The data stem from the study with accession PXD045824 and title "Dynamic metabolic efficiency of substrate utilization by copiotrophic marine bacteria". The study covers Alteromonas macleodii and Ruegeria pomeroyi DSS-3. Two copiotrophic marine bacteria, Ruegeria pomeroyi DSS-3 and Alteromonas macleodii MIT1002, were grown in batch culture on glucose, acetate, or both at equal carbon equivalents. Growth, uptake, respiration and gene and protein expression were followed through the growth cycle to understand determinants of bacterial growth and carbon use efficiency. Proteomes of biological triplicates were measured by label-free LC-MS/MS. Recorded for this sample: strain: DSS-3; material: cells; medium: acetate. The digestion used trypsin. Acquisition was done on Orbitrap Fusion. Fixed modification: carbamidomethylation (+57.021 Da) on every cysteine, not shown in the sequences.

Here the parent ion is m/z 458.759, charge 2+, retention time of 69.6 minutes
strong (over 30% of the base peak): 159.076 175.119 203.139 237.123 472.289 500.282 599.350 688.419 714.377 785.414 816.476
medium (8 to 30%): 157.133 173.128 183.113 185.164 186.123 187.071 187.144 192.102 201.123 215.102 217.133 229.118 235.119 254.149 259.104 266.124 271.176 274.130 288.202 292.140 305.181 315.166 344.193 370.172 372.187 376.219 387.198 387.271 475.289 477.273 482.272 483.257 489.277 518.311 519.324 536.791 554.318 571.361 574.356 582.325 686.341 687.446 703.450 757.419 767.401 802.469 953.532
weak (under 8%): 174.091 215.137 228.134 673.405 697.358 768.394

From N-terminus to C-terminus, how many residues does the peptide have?
9 residues long.

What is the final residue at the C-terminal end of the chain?
L/I, leucine or isoleucine.

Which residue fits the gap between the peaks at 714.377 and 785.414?
Observed 71.037, residue mass 71.037, matched to alanine (A).

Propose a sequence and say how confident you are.
1. KGSNIVDAI, firm, 99%

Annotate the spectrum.
203.139 y2+, 186.123 b2+, 387.198 b4+, 500.282 b5+, 599.350 b6+, 714.377 b7+, 785.414 b8+, 370.172 b4-NH3+, 482.272 b5-H2O+, 483.257 b5-NH3+, 582.325 b6-NH3+, 767.401 b8-H2O+, 768.394 b8-NH3+, 472.289 a5+, 757.419 a8+, 259.104 GSN internal, 315.166 SNI internal, 372.187 GSNI internal
Likely co-fragmented peptide: TYGPHQGLMVIR (3+), giving 175.119 y1+, 288.202 y2+, 387.271 y3+, 518.311 y4+, 688.419 y6+, 816.476 y7+, 953.532 y8+